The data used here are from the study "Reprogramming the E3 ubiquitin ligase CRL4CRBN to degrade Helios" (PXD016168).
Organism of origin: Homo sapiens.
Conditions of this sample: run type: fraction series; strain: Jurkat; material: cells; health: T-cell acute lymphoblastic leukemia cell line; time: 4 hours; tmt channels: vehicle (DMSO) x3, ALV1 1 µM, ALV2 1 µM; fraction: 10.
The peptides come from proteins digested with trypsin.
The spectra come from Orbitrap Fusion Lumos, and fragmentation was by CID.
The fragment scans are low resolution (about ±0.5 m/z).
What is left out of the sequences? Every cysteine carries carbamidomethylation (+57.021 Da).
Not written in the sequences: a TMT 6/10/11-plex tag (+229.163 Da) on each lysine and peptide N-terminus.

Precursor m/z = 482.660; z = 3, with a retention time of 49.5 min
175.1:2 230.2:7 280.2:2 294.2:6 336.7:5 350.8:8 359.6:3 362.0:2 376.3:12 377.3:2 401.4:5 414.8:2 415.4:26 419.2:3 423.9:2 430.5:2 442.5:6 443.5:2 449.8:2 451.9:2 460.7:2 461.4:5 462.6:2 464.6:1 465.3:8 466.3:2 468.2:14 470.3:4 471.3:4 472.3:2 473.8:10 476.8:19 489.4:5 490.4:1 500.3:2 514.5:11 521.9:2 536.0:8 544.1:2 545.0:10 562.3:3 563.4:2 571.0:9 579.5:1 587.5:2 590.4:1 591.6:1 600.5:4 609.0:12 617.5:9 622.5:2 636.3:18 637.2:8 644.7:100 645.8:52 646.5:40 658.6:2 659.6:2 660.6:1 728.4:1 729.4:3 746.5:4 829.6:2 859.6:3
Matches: {"EIKGALK": "75%"}
Fragment ions:
m/z 415.4: b3²⁺
m/z 476.8: precursor-H2O³⁺
m/z 376.3: y1
m/z 617.5: y4
m/z 489.4: y2
m/z 600.5: y4-NH3
m/z 377.3: y1 13C
m/z 490.4: y2 13C